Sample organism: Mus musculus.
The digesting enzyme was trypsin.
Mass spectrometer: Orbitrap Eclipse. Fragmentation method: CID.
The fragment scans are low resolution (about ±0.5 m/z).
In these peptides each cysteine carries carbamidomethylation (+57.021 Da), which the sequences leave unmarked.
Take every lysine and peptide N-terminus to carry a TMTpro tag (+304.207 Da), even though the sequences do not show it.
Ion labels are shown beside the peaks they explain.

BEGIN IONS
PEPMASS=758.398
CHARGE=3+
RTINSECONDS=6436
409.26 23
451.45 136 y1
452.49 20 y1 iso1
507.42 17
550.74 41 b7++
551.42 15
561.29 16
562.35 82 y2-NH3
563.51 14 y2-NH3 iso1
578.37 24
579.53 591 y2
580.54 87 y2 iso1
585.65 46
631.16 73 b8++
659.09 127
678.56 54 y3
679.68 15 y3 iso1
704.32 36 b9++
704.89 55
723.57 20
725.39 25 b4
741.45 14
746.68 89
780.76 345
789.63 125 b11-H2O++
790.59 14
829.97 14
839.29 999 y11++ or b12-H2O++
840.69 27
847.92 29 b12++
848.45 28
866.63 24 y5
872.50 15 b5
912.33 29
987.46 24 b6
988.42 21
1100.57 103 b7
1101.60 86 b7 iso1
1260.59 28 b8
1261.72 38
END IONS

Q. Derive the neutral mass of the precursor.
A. In daltons, 2272.172, from (m/z − 1.00728) × 3.

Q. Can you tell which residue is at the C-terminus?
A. K = lysine.

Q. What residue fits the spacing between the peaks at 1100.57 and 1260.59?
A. The gap equals 160.02 and corresponds to cysteine (C) with carbamidomethylation, which has a residue mass of 160.03.

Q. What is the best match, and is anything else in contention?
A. AGYEFDICFTSVQK, probability 0.99

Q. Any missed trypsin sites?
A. Count: 0.